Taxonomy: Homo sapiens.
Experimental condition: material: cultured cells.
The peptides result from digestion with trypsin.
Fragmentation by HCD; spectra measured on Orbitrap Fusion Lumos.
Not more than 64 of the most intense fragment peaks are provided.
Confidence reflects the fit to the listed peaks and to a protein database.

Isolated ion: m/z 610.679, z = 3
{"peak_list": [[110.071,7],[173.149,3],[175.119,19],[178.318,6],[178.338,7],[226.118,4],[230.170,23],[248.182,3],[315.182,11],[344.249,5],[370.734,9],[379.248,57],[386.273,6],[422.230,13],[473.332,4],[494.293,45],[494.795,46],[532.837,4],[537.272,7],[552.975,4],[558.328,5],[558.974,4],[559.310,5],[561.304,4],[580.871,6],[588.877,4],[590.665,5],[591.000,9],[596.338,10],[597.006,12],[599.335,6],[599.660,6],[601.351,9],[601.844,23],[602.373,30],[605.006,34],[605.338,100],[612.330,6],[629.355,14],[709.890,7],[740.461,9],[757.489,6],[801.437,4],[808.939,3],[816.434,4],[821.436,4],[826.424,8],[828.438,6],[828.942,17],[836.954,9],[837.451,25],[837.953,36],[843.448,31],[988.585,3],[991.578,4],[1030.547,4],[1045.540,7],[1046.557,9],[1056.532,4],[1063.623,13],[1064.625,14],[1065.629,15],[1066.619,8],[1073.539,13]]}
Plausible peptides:
  (+229.16)-RQDVDTEPQK(+229.16)R (confidence 99%)
Mods: a TMT 6/10/11-plex tag on the N-terminus and a TMT 6/10/11-plex tag on K10; Molecular formula: C71[13C]8H134N22[15N]2O25; Theoretical neutral mass: 1829.0161 Da; Cleavages seen: 5 of 10; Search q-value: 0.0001; Source protein: Zinc finger CCCH domain-containing protein 13 (ZC3H13, Q5T200); Protein positions: 93-103; Species: Homo sapiens; Measured neutral mass: 1829.015 Da; Order not shown by the fragments: Q2-D3, V4-D5, T6-E7, P8-K10
Matched peaks: 175.119 (y(1)), 757.489 (y(4)), 379.248 (y(4) 2+), 494.293 (y(6) 2+), 386.273 (b(1)), 629.355 (b(3)), 315.182 (b(3) 2+), 843.448 (b(5)), 422.230 (b(5) 2+), 1073.539 (b(7)), 537.272 (b(7) 2+), 740.461 (y(4)-NH3), 370.734 (y(4)-NH3 2+), 612.330 (b(3)-NH3), 826.424 (b(5)-NH3), 605.006 (prec-NH3 3+), 230.170 (cleaved tag), 494.795 (y(6) 2+ M+1)